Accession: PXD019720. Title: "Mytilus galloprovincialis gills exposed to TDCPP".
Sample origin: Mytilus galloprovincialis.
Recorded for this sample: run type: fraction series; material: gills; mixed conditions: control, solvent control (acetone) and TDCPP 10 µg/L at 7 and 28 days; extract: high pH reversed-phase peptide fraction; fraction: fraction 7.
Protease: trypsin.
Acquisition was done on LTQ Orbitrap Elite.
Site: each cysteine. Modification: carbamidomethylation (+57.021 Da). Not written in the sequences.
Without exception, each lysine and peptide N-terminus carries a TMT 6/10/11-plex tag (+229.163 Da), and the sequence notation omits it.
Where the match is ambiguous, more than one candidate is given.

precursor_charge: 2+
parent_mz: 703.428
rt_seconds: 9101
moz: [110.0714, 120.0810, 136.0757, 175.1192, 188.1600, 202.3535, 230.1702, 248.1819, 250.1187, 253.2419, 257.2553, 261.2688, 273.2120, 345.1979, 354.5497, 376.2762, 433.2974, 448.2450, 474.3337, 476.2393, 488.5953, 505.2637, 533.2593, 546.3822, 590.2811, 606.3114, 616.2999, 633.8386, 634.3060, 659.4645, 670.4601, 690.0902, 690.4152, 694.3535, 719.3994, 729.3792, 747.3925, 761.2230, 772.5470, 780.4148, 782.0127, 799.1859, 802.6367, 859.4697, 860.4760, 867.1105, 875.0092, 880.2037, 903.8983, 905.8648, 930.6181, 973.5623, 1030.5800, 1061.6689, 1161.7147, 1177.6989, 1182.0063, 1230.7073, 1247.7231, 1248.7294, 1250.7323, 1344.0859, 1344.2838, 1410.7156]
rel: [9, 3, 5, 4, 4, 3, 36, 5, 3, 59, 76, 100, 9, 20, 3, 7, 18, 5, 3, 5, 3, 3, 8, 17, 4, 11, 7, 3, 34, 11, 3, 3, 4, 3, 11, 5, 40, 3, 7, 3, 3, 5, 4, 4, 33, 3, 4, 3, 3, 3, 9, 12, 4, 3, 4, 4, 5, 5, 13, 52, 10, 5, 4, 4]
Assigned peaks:
376.2762 → y1 +K
433.2974 → y2 +G
546.3822 → y3 +L
659.4645 → y4 +L
772.5470 → y5 +I
930.6181 → y7 +GT
1061.6689 → y8 +M
345.1979 → b1 +D
476.2393 → b2 +M
533.2593 → b3 +G
634.3060 → b4 +T
747.3925 → b5 +I
860.4760 → b6 +L
973.5623 → b7 +L
1030.5800 → b8 +G
616.2999 → b4-H2O
729.3792 → b5-H2O
448.2450 → a2
505.2637 → a3
606.3114 → a4
719.3994 → a5
230.1702 → cleaved tag
Rank 1: DMGTILLGK [very high]
Molecular formula: C57[13C]8H114N12[15N]2O17S; Calculated monoisotopic mass: 1404.8416 Da; Share of listed intensity explained: 40%; Cleavages seen: 8 of 8; Protein match: Peptide chain release factor subunit 3 (MGAL_10B041254, A0A8B6GPZ6); Observed mass: 1404.841 Da; Residues whose order the peaks leave open: none